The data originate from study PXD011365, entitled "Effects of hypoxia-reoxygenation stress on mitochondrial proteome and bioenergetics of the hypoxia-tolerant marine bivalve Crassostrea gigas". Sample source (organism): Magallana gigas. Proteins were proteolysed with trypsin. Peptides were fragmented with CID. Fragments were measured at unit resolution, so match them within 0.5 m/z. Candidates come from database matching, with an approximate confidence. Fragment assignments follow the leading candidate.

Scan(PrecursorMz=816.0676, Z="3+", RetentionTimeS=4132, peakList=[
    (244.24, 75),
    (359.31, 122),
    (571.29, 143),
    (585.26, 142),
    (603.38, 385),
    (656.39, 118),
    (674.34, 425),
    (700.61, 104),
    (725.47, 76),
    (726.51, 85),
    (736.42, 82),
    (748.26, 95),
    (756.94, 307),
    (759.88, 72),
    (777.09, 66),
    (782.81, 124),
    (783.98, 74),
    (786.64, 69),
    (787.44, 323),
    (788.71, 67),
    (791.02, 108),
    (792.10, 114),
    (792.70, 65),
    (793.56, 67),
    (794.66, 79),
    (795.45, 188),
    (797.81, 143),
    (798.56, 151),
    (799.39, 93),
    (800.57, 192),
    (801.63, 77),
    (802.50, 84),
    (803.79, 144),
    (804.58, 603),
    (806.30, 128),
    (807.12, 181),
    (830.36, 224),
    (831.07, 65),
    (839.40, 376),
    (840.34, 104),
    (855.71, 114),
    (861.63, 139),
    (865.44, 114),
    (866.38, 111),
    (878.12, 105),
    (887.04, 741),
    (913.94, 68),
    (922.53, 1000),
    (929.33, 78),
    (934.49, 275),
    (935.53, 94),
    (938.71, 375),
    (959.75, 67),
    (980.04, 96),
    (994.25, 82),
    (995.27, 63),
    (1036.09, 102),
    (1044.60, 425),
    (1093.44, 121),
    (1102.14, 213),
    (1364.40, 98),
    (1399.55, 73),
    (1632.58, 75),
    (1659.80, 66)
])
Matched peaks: 244.24 y2 | 359.31 y3 | 603.38 y5 | 674.34 y6 | 787.44 y7 | 934.49 y8 | 804.58 y14²⁺ | 861.63 y15²⁺ | 938.71 y17²⁺ | 571.29 b5 | 725.47 b7 | 839.40 b8 | 1399.55 b13 | 700.61 b13²⁺ | 756.94 b14²⁺ | 1659.80 b15 | 830.36 b15²⁺ | 887.04 b16²⁺ | 922.53 b17²⁺ | 980.04 b18²⁺ | 1044.60 b19²⁺ | 585.26 y5-H2O | 656.39 y6-H2O | 795.45 y14-H2O²⁺ | 878.12 b16-H2O²⁺ | 840.34 b8 M+1 | 935.53 y8 M+1
Peptide call: IIETNPGNPQDYGLFLADEDPK - 99%
Mods: none
Formula: C109H164N26O38
Theoretical neutral mass: 2445.1700 Da
Precursor mass error: +4.5 ppm
Bonds covered: 11 of 21
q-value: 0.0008
Measured neutral mass: 2445.181 Da
Order not fixed by the main ion series: I1-N5, P6-G7, P9-G13, P21-K22